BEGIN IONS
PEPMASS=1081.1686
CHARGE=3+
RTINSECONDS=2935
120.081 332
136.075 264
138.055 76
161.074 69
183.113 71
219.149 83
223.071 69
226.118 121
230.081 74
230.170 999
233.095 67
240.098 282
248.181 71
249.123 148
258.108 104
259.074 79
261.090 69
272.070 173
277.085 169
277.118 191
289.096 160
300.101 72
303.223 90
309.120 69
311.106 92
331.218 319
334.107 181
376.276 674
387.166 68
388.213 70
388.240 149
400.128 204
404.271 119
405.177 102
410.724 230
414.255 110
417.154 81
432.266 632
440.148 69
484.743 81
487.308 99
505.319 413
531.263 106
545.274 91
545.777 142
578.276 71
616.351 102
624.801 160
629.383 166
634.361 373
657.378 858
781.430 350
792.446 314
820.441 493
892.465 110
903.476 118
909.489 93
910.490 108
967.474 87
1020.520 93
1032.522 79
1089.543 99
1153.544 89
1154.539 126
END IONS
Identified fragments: 376.28 = y(1) +K(+229.16); 505.32 = y(2) +E; 634.36 = y(3) +E; 781.43 = y(4) +F; 909.49 = y(5) +Q; 331.22 = b(1) +(+229.16)-T; 432.27 = b(2) +T; 657.38 = b(4) +PQ; 820.44 = b(5) +Y; 967.47 = b(6) +M(+15.99); 1153.54 = b(8) +EG; 487.31 = y(2)-H2O; 616.35 = y(3)-H2O; 892.47 = y(5)-NH3; 1020.52 = y(6)-NH3; 414.26 = b(2)-H2O; 903.48 = b(6)-CH4SO; 1032.52 = b(7)-CH4SO; 1089.54 = b(8)-CH4SO; 303.22 = a(1); 404.27 = a(2); 629.38 = a(4); 792.45 = a(5); 226.12 = PQ internal; 233.10 = ME-CO internal; 240.10 = EQ-H2O internal; 249.12 = FE-CO internal; 258.11 = EQ internal; 259.07 = M(+15.99)E-H2O internal; 261.09 = ME internal; 277.09 = M(+15.99)E internal; 277.12 = FE internal; 289.10 = QC(+57.02) internal; 311.11 = YM(+15.99) internal; 334.11 = M(+15.99)EG internal; 387.17 = FEQ-H2O internal; 405.18 = FEQ internal; 417.15 = QC(+57.02)Q internal; 440.15 = YM(+15.99)E internal; 120.08 = imm(F); 136.08 = imm(Y); 230.17 = tag ion; 910.49 = y(5) 13C; 1154.54 = b(8) 13C
Plausible peptides:
- (+229.16)-TTPQYM(+15.99)EGMEQVFEQC(+57.02)QQFEEK(+229.16): 98%
Modifications: a TMT 6/10/11-plex tag on the N-terminus, oxidation on M6, carbamidomethylation on C16 and a TMT 6/10/11-plex tag on K22; Elemental formula: C134[13C]8H215N31[15N]2O47S3; Theoretical neutral mass: 3240.4819 Da; Share of listed intensity explained: 82%; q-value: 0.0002; Protein match: Protein kinase C and casein kinase substrate in neurons protein 1 (Pacsin1, Q9Z0W5); Protein positions: 216-237; Protein's organism: Rattus norvegicus

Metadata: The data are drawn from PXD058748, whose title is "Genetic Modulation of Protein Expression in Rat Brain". Source organism: Rattus norvegicus. Experimental condition: material: whole brain. Protease used: trypsin. Instrument = Orbitrap Fusion; fragmentation = HCD.